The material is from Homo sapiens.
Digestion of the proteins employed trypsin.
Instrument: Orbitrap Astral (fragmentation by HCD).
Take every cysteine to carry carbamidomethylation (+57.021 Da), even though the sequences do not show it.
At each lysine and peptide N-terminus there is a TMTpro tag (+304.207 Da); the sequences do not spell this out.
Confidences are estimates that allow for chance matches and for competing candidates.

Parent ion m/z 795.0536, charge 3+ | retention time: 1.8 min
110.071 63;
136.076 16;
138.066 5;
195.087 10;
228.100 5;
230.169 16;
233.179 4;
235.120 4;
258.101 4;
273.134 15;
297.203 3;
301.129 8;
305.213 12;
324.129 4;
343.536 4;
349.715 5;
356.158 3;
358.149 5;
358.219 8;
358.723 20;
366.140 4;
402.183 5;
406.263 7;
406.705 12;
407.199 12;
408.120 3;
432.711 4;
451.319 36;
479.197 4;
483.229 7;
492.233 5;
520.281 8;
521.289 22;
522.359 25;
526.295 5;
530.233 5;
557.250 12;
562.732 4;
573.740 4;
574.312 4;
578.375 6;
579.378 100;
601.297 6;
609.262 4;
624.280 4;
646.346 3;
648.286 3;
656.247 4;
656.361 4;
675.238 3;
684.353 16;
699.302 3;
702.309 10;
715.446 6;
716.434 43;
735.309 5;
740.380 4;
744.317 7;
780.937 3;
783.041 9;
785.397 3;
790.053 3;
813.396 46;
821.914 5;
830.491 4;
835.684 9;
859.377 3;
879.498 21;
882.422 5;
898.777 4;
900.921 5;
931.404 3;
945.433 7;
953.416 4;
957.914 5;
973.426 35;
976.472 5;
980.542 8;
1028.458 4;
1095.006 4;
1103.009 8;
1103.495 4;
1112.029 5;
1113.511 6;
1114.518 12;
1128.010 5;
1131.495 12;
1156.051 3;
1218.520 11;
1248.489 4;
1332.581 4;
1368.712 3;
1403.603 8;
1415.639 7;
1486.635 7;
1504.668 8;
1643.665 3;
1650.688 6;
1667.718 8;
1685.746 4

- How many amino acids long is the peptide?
  Length: 16 residues.

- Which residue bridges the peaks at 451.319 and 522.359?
  Between the peaks lies a gap of 71.040, matching alanine (A), for which the residue mass is 71.037.

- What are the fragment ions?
  - 110.07: imm(H)
- 136.08: imm(Y)
- 195.09: int(HG)
- 273.13: int(YH-CO)
- 301.13: int(YH)
- 305.21: cleaved tag
- 358.15: int(YHG)
- 358.72: y4++
- 406.26: b1
- 451.32: y1
- 521.29: b2
- 522.36: y2
- 526.30: y7++
- 574.31: y8-H2O++
- 579.38: y3
- 646.35: y10-H2O++
- 656.36: a3
- 684.35: b3
- 716.43: y4
- 785.40: a4
- 813.40: b4
- 879.50: y5
- 931.40: b14++
- 945.43: a5
- 957.91: b15-H2O++
- 973.43: b5
- 980.54: y6
- 1103.50: a7
- 1131.50: b7
- 1218.52: b8
- 1332.58: b9
- 1403.60: b10
- 1486.64: b11-H2O
- 1504.67: b11
- 1650.69: b12-NH3
- 1667.72: b12

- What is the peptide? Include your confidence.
  1) TDYECTGSNATYHGAK	99%

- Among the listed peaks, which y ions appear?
  y1, y2, y3, y4, y5, y6 and y7.

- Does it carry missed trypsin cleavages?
  There are none.

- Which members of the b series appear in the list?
  b1, b2, b3, b4, b5, b7, b8, b9, b10, b11, b12 and b14.

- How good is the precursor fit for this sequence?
  A theoretical m/z of 795.0542 puts the error at -0.7 ppm.